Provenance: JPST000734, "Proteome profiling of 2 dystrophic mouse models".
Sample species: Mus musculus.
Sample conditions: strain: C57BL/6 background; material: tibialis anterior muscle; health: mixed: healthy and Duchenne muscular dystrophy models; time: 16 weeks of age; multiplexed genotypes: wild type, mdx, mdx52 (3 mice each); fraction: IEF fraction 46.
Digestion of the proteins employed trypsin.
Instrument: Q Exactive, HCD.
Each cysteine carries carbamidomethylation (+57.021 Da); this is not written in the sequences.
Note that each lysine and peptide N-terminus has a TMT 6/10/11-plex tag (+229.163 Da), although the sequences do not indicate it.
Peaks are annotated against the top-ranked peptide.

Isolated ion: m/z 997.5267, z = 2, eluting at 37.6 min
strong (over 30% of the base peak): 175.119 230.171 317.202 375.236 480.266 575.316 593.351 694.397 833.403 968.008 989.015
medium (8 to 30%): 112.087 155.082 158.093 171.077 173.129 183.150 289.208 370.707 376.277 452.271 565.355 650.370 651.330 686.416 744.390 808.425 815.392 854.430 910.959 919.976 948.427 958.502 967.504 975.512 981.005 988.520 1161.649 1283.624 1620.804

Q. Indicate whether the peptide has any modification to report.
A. Nope.

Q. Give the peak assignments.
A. 175.119 = y1 +R | 375.236 = y3 +SL | 575.316 = y5 +AE | 833.403 = y7 +EE | 948.427 = y8 +D | 317.202 = b1 +S | 480.266 = b2 +Y | 593.351 = b3 +L | 694.397 = b4 +T | 1161.649 = b8 | 158.093 = y1-NH3 | 815.392 = y7-H2O | 1283.624 = y11-NH3 | 289.208 = a1 | 452.271 = a2 | 565.355 = a3 | 988.520 = p-H2O^2 | 989.015 = p-NH3^2 | 112.087 = immonium R-NH3 | 230.171 = intact tag

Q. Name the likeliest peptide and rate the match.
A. SYLTPVRDEEAESLR - very high, 99%

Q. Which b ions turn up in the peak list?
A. b1, b2, b3, b4 and b8.

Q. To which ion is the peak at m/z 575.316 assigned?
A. You are looking at y5 at m/z 575.316, which corresponds to the last 5 residues (AESLR), charge 1+.

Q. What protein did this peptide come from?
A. Protein phosphatase 1 regulatory subunit 12B (Ppp1r12b, Q8BG95), residues 617 to 631.